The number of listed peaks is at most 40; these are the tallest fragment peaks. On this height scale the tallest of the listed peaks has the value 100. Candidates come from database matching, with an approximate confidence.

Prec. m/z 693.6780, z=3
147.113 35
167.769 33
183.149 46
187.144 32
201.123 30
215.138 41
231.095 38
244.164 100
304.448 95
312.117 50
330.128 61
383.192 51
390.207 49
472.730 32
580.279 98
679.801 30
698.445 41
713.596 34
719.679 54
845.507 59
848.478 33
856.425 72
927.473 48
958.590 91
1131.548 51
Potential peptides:
#1 SSGYPLTIEGFAYLW(+3.99)SGAR [40%]
#2 another sequence or form [60%]
Observed mass: 2078.012 Da
Peaks accounted for: 390.21 -> y4 | 580.28 -> y5 | 856.43 -> y7 | 1131.55 -> y10

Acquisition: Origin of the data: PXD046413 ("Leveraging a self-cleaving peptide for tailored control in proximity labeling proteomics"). The sample under study is from Homo sapiens. Sample conditions: material: cells; extract: streptavidin pull-down of biotinylated proteins. The proteins underwent trypsin digestion. Acquired on Q Exactive HF. These are deconvoluted peaks, so an ion of higher charge, the precursor included, can appear at its 1+ m/z.